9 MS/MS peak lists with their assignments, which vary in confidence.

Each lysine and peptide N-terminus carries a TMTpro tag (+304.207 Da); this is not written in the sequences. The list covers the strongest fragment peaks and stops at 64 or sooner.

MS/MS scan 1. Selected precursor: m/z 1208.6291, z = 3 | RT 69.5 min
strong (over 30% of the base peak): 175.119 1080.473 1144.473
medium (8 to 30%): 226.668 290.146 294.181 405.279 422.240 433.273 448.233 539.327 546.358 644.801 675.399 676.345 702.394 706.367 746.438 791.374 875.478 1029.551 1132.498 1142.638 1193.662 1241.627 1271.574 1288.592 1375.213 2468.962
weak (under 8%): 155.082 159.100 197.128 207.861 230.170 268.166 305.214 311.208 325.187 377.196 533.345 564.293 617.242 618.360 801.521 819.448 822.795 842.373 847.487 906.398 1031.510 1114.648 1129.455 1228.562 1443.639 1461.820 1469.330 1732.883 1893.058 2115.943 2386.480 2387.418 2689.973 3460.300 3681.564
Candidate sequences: {"QLEAEPGLPPVQPVFITVDPERDDVEAMAR as its M+1 isotope": "tentative, 55%", "QLEAEPGLPPVQ(deam)PVFITVDPERDDVEAMAR": "doubtful, 35%"}
Source protein: Protein SCO2 homolog, mitochondrial (SCO2, O43819)
Fragment assignments, assuming the first:
  175.119 y1 +R
  377.196 y3 +MA
  448.233 y4 +A
  676.345 y6 +VE
  791.374 y7 +D
  906.398 y8 +D
  1288.592 y11 +PER
  644.801 y11 2+
  433.273 b1 +Q
  546.358 b2 +L
  675.399 b3 +E
  746.438 b4 +A
  875.478 b5 +E
  1029.551 b7 +PG
  1142.638 b8 +L
  1271.574 y11-NH3
  405.279 a1
  847.487 a5
  1114.648 a8
  268.166 int. PGL
  294.181 int. PPV
  325.187 int. PVQ
  422.240 int. PPVQ
  618.360 int. PPVQPV
  305.214 whole tag

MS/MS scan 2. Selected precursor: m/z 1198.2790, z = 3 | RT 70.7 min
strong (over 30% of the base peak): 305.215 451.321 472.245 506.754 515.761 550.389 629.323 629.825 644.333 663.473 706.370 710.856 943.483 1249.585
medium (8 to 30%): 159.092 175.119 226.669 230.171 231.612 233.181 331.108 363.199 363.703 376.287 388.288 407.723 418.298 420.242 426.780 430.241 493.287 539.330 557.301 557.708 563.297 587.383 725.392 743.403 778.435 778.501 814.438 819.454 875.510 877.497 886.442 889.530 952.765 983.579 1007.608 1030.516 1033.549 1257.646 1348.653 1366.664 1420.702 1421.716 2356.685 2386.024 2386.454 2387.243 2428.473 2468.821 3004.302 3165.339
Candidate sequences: {"DHSVAESLNYVASWNMSM(ox)LQTQDLVK as its M+2 isotope": "tentative, 60%", "DHSVAESLNYVASWNM(ox)SMLQTQDLVK as its M+2 isotope": "doubtful, 35%"}
Source protein: Delta(3,5)-Delta(2,4)-dienoyl-CoA isomerase, mitochondrial (ECH1, Q13011)
Fragment assignments, assuming the first:
  451.321 y1 +K
  550.389 y2 +V
  663.473 y3 +L
  778.501 y4 +D
  1007.608 y6 +TQ
  420.242 b1 +D
  557.301 b2 +H
  644.333 b3 +S
  743.403 b4 +V
  814.438 b5 +A
  407.723 b5 2+
  943.483 b6 +E
  472.245 b6 2+
  1030.516 b7 +S
  515.761 b7 2+
  1257.646 b9 +LN
  629.323 b9 2+
  1420.702 b10 +Y
  710.856 b10 2+
  889.530 y5-NH3
  725.392 b4-H2O
  363.199 b4-H2O 2+
  506.754 b7-H2O 2+
  563.297 b8-H2O 2+
  159.092 Imm-W
  305.215 whole tag
  363.703 b4-H2O 2+ isotope
  629.825 b9 2+ isotope
  1421.716 b10 isotope

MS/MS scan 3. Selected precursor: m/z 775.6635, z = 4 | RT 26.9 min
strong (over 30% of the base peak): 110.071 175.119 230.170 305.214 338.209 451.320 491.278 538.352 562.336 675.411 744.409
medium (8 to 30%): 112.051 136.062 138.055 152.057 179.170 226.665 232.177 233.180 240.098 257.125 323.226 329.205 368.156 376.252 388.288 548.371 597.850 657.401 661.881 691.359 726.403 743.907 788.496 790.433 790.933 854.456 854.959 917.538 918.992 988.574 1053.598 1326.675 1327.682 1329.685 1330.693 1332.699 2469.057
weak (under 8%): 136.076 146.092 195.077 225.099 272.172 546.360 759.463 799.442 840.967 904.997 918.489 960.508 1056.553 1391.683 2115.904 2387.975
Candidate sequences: {"ADAEKAQEQQQQM(ox)AELHSK as its M+1 isotope": "fairly confident, 95%"}
Modifications: oxidation on M13
Monoisotopic mass: 3097.6284 Da
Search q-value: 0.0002
Source protein: Ribosome-binding protein 1 (RRBP1, Q9P2E9)
Fragment assignments:
  451.320 y1 +K
  538.352 y2 +S
  675.411 y3 +H
  338.209 y3 2+
  788.496 y4 +L
  917.538 y5 +E
  988.574 y6 +A
  376.252 b1 +A
  491.278 b2 +D
  691.359 b4 +AE
  562.336 b5 2+ +K
  597.850 b6 2+ +A
  661.881 b7 2+ +Q
  726.403 b8 2+ +E
  790.433 b9 2+ +Q
  854.456 b10 2+ +Q
  918.489 b11 2+ +Q
  657.401 y3-H2O
  329.205 y3-H2O 2+
  225.099 int. HS
  257.125 int. QQ
  110.071 Imm-H
  305.214 whole tag
  790.933 b9 2+ isotope
  854.959 b10 2+ isotope
  918.992 b11 2+ isotope

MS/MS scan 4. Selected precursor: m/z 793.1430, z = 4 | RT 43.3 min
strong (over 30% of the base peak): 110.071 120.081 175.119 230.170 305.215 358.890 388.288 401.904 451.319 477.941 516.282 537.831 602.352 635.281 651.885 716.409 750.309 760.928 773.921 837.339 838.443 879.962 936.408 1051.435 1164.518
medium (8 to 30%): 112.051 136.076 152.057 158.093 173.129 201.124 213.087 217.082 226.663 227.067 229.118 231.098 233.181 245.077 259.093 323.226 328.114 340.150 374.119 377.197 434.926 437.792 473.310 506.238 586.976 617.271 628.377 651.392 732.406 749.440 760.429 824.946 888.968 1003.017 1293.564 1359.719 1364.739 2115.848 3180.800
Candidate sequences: {"HKAEEVEDETVELDVSDEEMAR as its M+1 isotope": "confident, 99%"}
Modifications: only the fixed ones
Monoisotopic mass: 3167.5425 Da
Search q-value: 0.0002
Source protein: M-phase phosphoprotein 6 (MPHOSPH6, Q99547)
Fragment assignments:
  175.119 y1 +R
  377.197 y3 +MA
  506.238 y4 +E
  635.281 y5 +E
  750.309 y6 +D
  837.339 y7 +S
  936.408 y8 +V
  1051.435 y9 +D
  1164.518 y10 +L
  1293.564 y11 +E
  437.792 b2 2+ +HK
  473.310 b3 2+ +A
  537.831 b4 2+ +E
  358.890 b4 3+
  602.352 b5 2+ +E
  401.904 b5 3+
  651.885 b6 2+ +V
  434.926 b6 3+
  716.409 b7 2+ +E
  477.941 b7 3+
  773.921 b8 2+ +D
  516.282 b8 3+
  838.443 b9 2+ +E
  888.968 b10 2+ +T
  1003.017 b12 2+ +VE
  158.093 y1-NH3
  617.271 y5-H2O
  879.962 b10-H2O 2+
  173.129 int. TV-CO
  201.124 int. TV
  213.087 int. ET-H2O
  217.082 int. ED-CO
  227.067 int. ED-H2O
  229.118 int. EV
  231.098 int. ET
  245.077 int. ED
  259.093 int. EE
  374.119 int. EDE
  110.071 Imm-H
  305.215 whole tag

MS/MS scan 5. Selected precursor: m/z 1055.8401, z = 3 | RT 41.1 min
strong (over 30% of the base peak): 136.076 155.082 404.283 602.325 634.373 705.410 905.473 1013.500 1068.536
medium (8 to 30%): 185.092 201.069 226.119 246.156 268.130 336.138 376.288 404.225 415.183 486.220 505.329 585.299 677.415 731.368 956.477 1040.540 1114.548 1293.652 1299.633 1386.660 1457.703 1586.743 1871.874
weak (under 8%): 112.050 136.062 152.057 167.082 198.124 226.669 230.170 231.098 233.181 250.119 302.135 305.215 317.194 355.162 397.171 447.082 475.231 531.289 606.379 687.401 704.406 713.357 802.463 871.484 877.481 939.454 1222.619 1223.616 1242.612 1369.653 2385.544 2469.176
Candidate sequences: {"VTEAPCYPGAPSTEASGQTGPQEPTSARA as its M+1 isotope": "confident, 99%"}
Modifications: only the fixed ones
Monoisotopic mass: 3163.5053 Da
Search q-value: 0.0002
Source protein: Alpha-taxilin (TXLNA, P40222)
Fragment assignments:
  246.156 y2 +RA
  317.194 y3 +A
  404.225 y4 +S
  602.325 y6 +PT
  731.368 y7 +E
  956.477 y9 +PQ
  1013.500 y10 +G
  1114.548 y11 +T
  1242.612 y12 +Q
  1299.633 y13 +G
  1386.660 y14 +S
  1457.703 y15 +A
  1586.743 y16 +E
  1871.874 y19 +PST
  404.283 b1 +V
  505.329 b2 +T
  634.373 b3 +E
  705.410 b4 +A
  802.463 b5 +P
  905.473 b6 +C
  1068.536 b7 +Y
  1222.619 b9 +PG
  1293.652 b10 +A
  585.299 y6-NH3
  713.357 y7-H2O
  939.454 y9-NH3
  687.401 b4-H2O
  376.288 a1
  606.379 a3
  677.415 a4
  877.481 a6
  1040.540 a7
  155.082 int. PG
  167.082 int. PS-H2O
  185.092 int. PS
  198.124 int. PQ-CO
  201.069 int. PC
  226.119 int. PQ
  231.098 int. TE
  302.135 int. TEA
  355.162 int. PQE
  415.183 int. PSTE
  486.220 int. PSTEA
  136.076 Imm-Y
  305.215 whole tag
  1223.616 b9 isotope

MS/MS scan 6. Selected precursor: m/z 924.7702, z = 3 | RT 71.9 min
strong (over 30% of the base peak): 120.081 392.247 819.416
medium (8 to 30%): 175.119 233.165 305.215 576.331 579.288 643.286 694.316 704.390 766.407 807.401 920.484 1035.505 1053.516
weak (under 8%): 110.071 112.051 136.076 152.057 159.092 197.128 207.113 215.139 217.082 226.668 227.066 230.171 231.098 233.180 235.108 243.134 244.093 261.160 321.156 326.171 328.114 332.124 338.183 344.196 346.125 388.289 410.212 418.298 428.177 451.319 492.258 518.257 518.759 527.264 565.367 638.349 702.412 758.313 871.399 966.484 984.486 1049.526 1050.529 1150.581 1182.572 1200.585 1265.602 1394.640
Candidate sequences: {"SPSQDFSFIEDTEILDSAM(ox)YR as its M+1 isotope": "confident, 99%"}
Modifications: oxidation on M19
Monoisotopic mass: 2770.2968 Da
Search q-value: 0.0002
Source protein: 182 kDa tankyrase-1-binding protein (TNKS1BP1, Q9C0C2)
Fragment assignments:
  175.119 y1 +R
  338.183 y2 +Y
  643.286 y5 +SAM(ox)
  758.313 y6 +D
  871.399 y7 +L
  984.486 y8 +I
  392.247 b1 +S
  576.331 b3 +PS
  704.390 b4 +Q
  819.416 b5 +D
  966.484 b6 +F
  1053.516 b7 +S
  1200.585 b8 +F
  321.156 y2-NH3
  492.258 y4-CH4SO
  579.288 y5-CH4SO
  694.316 y6-CH4SO
  807.401 y7-CH4SO
  920.484 y8-CH4SO
  1049.526 y9-CH4SO
  1150.581 y10-CH4SO
  1265.602 y11-CH4SO
  1394.640 y12-CH4SO
  1035.505 b7-H2O
  1182.572 b8-H2O
  207.113 int. FS-CO
  215.139 int. IE-CO
  217.082 int. DT
  231.098 int. TE
  233.165 int. FI-CO
  235.108 int. FS
  243.134 int. IE
  244.093 int. QD
  261.160 int. FI
  328.114 int. EDT-H2O
  346.125 int. EDT
  428.177 int. PSQD
  120.081 Imm-F
  136.076 Imm-Y
  305.215 whole tag
  1050.529 y9-CH4SO isotope

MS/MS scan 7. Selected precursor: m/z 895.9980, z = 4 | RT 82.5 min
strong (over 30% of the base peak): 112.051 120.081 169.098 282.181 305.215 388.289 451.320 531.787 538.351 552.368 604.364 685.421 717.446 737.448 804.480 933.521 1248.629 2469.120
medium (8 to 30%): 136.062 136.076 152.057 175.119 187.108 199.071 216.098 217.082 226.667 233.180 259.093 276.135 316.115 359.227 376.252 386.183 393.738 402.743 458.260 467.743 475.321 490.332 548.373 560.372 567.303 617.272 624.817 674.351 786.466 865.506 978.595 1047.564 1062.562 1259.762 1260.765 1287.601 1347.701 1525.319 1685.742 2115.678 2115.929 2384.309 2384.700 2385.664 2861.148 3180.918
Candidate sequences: {"AVELSEEADVLSVSQFQLAPAILQGQTK as its M+1 isotope": "leaning, 65%", "AVELSEEADVLSVSQFQ(deam)LAPAILQGQTK": "doubtful, 30%"}
Source protein: CDK5 regulatory subunit-associated protein 3 (CDK5RAP3, Q96JB5)
Fragment assignments, assuming the first:
  451.320 y1 +K
  552.368 y2 +T
  737.448 y4 +GQ
  865.506 y5 +Q
  978.595 y6 +L
  1259.762 y9 +PAI
  376.252 b1 +A
  475.321 b2 +V
  604.364 b3 +E
  717.446 b4 +L
  804.480 b5 +S
  933.521 b6 +E
  1062.562 b7 +E
  1248.629 b9 +AD
  1347.701 b10 +V
  282.181 int. LAP
  316.115 int. EAD
  120.081 Imm-F
  305.215 whole tag
  1260.765 y9 isotope

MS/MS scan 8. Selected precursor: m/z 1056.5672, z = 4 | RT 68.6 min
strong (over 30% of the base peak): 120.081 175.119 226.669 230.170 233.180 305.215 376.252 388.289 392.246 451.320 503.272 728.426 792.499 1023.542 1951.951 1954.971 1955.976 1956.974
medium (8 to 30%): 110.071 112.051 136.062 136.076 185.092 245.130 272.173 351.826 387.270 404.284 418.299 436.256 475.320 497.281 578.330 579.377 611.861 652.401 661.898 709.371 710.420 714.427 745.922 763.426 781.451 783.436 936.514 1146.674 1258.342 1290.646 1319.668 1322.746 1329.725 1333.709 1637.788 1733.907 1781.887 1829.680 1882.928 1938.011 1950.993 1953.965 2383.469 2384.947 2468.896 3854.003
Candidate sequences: {"SFLENQKPTSEEITM(ox)IADQLNMEKEVIR as its M+1 isotope": "leaning, 75%", "SFLENQKPTSEEITM(ox)IADQ(deam)LNMEKEVIR": "doubtful, 5%", "none of these": "doubtful, 20%"}
Source protein: POU domain, class 2, transcription factor 1 (POU2F1, P14859)
Fragment assignments, assuming the first:
  175.119 y1 +R
  387.270 y3 +VI
  1322.746 y8
  392.246 b1 +S
  652.401 b3 +FL
  781.451 b4 +E
  1023.542 b6 +NQ
  728.426 b7 2+ +K
  763.426 b4-H2O
  120.081 Imm-F
  305.215 whole tag

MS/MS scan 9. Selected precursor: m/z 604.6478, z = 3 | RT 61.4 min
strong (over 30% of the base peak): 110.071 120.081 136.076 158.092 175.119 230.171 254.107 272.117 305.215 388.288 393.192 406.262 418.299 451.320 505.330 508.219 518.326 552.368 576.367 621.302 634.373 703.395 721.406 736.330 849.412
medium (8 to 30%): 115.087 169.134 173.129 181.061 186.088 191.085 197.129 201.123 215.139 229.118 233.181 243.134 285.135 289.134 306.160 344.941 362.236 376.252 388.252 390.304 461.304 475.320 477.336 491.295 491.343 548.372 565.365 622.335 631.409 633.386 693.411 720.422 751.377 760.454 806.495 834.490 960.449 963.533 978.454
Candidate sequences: {"TVQ(deam)SLEIDLDSMR": "confident, 99%"}
Modifications: deamidation on Q3
Monoisotopic mass: 1810.9307 Da
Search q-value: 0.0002
Source protein: Keratin, type I cytoskeletal 18 (KRT18, P05783)
Fragment assignments:
  175.119 y1 +R
  306.160 y2 +M
  393.192 y3 +S
  508.219 y4 +D
  621.302 y5 +L
  736.330 y6 +D
  849.412 y7 +I
  978.454 y8 +E
  406.262 b1 +T
  505.330 b2 +V
  634.373 b3 +Q(deam)
  721.406 b4 +S
  834.490 b5 +L
  963.533 b6 +E
  158.092 y1-NH3
  289.134 y2-NH3
  960.449 y8-H2O
  703.395 b4-H2O
  477.336 a2
  693.411 a4
  806.495 a5
  173.129 int. SL-CO
  201.123 int. SL
  215.139 int. LE-CO
  229.118 int. VQ(deam)
  243.134 int. LE
  305.215 whole tag

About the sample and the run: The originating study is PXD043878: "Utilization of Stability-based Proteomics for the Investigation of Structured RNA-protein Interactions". Organism of origin: Homo sapiens. The sample: strain: LNCaP; material: nuclear lysate. Cleaved with trypsin. Instrument: Orbitrap Exploris 480; fragmentation: HCD.